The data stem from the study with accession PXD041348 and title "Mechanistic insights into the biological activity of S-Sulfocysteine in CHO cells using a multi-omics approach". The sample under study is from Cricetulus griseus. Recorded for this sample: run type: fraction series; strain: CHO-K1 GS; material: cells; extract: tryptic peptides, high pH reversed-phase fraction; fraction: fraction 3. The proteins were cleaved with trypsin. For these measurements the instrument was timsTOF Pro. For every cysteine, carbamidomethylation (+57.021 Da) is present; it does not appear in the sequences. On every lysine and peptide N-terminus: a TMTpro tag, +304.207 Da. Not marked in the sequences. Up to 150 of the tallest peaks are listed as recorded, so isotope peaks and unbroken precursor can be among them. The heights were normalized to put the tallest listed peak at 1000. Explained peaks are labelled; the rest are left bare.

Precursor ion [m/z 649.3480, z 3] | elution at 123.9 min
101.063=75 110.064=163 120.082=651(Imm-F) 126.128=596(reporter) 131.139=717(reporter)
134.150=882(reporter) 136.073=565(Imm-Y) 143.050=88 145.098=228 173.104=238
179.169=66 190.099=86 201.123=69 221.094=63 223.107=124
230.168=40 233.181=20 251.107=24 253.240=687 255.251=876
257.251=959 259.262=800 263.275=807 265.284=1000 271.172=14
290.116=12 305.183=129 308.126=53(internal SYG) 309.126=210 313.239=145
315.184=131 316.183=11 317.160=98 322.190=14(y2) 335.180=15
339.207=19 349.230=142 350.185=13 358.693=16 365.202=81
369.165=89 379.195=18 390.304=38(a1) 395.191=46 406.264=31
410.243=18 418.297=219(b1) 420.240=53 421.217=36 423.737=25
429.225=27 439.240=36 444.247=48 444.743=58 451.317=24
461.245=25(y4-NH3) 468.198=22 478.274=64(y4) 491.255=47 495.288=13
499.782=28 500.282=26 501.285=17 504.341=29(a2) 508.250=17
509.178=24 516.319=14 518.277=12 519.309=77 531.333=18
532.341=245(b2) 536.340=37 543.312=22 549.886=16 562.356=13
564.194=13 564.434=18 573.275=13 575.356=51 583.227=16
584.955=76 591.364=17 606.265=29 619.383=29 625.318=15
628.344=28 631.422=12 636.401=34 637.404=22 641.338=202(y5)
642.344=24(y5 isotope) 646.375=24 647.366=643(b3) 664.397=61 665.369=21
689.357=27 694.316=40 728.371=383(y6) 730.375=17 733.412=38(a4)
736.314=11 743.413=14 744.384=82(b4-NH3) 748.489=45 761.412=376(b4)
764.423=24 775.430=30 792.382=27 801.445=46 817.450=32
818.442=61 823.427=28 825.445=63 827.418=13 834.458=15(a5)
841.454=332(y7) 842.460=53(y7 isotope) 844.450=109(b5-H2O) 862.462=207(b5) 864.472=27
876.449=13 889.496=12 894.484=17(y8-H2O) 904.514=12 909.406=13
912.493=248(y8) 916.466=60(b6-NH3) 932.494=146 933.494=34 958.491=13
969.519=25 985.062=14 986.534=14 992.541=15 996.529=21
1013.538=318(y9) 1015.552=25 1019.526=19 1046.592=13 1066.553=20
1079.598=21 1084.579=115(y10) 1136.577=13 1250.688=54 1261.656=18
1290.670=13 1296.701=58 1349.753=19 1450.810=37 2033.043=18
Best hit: INDNTATALSYGVFR
Certainty: 99%
PTMs: only the fixed ones | Formula: C80[13C]7H137N21[15N]2O27 | Calculated monoisotopic mass: 1945.0230 Da | Bond coverage: 12 of 14 | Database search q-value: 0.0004 | Neutral mass: 1945.022 Da | Peptide ends: one end was not made by the enzyme